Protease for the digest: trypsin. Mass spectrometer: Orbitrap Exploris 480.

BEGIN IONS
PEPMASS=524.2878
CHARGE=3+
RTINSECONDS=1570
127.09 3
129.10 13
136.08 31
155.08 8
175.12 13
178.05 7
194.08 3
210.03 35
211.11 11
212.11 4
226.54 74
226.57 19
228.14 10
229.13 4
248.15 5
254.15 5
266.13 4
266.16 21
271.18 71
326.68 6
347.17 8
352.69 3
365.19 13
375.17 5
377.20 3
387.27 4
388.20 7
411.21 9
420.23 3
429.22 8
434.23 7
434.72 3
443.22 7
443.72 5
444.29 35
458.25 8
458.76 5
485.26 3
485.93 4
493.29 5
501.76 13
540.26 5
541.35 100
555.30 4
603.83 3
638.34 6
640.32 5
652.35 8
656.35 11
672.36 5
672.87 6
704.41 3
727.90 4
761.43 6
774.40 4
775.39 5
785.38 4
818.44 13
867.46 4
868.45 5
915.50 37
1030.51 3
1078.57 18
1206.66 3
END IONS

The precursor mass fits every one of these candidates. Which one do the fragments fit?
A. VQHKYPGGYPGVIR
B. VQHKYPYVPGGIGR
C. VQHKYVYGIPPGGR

Pick A, VQHKYPGGYPGVIR.

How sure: firm, 99%
Marked peaks: internal PG-CO 127.09, imm(Y) 136.08, internal PG 155.08, y1 175.12, b2-NH3 211.11, internal PGG 212.11, b2 228.14, internal PGV 254.15, internal HK 266.16, y5++ 271.18, b3 365.19, internal YPGG 375.17, y3 387.27, internal HKY 429.22, b8++ 434.23, y4 444.29, y9++ 458.25, b4 493.29, y5 541.35, y11++ 603.83, b5-H2O 638.34, b5 656.35, y12++ 672.36, y6 704.41, y7 761.43, y8 818.44, b8 867.46, y9 915.50, b9 1030.51, y10 1078.57, y11 1206.66